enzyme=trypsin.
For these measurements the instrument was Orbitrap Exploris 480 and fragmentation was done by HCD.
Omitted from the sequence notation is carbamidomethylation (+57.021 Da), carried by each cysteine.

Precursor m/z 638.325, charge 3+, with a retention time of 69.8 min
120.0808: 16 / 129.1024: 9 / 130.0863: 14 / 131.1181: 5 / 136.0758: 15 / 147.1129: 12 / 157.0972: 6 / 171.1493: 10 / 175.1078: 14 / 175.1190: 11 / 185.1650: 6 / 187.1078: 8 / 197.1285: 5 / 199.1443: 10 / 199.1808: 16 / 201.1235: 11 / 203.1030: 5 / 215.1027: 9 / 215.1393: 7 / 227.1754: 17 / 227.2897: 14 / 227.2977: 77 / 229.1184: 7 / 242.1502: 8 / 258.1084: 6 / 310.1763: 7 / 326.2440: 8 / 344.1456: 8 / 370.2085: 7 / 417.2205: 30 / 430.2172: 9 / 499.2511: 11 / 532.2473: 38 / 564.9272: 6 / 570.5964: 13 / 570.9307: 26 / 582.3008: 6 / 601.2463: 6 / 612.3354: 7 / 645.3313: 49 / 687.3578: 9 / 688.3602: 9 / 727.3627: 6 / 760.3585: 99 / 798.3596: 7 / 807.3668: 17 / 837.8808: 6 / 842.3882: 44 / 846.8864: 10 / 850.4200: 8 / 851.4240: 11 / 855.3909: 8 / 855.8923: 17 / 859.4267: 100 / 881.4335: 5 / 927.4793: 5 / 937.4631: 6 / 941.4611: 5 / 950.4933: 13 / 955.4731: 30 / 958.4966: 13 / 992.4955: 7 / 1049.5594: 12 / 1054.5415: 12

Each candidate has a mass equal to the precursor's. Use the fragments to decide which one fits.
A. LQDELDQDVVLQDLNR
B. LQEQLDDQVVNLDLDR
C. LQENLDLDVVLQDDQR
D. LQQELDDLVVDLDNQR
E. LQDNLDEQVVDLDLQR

Final answer: D, LQQELDDLVVDLDNQR. Series b and y, matched ions: 4 for A, 6 for B, 3 for C, 16 for D and 2 for E.

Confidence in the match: firm
Identified fragments:
ion	m/z
VV-28 internal	171.1493
y_1	175.1190
VD-28 internal	187.1078
VV internal	199.1443
LD-28 internal	201.1235
VD internal	215.1027
LD internal	229.1184
b_2	242.1502
QE internal	258.1084
LDD internal	344.1456
b_3	370.2085
y_3	417.2205
y_7^2	430.2172
b_4	499.2511
y_4	532.2473
b_5	612.3354
y_5	645.3313
b_6	727.3627
y_6	760.3585
b_7	842.3882
y_7	859.4267
a_8	927.4793
b_8-18	937.4631
y_8-17	941.4611
b_8	955.4731
y_8	958.4966
b_9	1054.5415